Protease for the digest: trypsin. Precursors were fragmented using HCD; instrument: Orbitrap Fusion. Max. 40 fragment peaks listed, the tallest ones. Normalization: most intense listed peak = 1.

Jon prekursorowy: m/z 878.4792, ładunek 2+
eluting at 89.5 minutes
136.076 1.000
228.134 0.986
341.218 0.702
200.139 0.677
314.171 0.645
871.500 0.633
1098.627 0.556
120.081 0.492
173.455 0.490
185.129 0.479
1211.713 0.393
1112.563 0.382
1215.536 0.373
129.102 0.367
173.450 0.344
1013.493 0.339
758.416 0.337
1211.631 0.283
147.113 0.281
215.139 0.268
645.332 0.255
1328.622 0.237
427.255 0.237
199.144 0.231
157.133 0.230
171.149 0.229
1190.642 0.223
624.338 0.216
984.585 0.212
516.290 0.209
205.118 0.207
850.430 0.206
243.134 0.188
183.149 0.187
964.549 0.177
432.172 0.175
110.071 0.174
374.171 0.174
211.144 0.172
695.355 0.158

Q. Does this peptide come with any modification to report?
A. No modification to report.

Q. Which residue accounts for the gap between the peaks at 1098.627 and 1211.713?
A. A gap of 113.086 fits leucine or isoleucine (L/I), residue mass 113.084.

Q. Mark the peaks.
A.
516.290	y4
645.332	y5 +E
758.416	y6 +L
871.500	y7 +L
984.585	y8 +I
1098.627	y9 +N
1211.713	y10 +L
432.172	b4
341.218	int(LLN)

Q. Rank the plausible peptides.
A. TSNELLNILLENINR
Posterior probability: 0.90

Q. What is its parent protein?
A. ATPase domain-containing protein (SMUL_2221, A0AA86AND3, Sulfurospirillum multivorans), residues 347 to 361.

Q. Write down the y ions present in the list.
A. y4, y5, y6, y7, y8, y9 and y10.